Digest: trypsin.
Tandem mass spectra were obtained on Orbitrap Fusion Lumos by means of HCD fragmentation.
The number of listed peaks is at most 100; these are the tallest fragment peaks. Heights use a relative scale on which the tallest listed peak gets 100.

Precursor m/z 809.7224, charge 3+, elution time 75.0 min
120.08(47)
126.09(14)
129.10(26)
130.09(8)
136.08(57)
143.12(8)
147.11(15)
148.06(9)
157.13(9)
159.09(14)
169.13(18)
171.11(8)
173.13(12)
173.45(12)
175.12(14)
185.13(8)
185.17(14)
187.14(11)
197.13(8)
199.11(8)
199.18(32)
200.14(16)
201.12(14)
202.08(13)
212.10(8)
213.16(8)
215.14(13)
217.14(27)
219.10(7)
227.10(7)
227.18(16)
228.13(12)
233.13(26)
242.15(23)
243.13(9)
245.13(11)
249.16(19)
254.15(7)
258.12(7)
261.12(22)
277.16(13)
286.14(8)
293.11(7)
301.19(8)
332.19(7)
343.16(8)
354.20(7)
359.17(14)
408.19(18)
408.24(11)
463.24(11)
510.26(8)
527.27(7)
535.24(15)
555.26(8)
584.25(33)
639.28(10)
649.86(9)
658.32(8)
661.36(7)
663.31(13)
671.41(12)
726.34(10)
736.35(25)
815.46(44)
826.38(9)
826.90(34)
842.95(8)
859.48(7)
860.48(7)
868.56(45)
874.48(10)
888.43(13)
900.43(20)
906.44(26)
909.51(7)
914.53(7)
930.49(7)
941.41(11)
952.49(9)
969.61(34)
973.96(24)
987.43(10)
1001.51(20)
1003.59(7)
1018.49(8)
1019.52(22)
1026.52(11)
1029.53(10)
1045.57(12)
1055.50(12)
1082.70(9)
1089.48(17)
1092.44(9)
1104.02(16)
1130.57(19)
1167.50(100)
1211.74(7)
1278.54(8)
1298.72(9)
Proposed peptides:
#1 WATPSYSLILQPEDYAEMGQK (0.99)
Formula: C110H163N25O35S
Theoretical neutral mass: 2426.1464 Da
Share of listed intensity explained: 29%
Bond coverage: 11 of 20
Measured neutral mass: 2426.145 Da
Fragment matches: 129.10 y1-H2O | 130.09 y1-NH3 | 136.08 immonium Y | 147.11 y1 | 159.09 immonium W | 258.12 b2 | 286.14 int(TPS) | 332.19 y3 | 359.17 b3 | 463.24 y4 | 584.25 y10^2+ | 639.28 y11-H2O^2+ | 661.36 int(PSYSLI) | 663.31 y6 | 826.38 y7 | 888.43 b8-H2O | 906.44 b8 | 941.41 y8 | 1001.51 b9-H2O | 1019.52 b9 | 1167.50 y10 | 1278.54 y11-NH3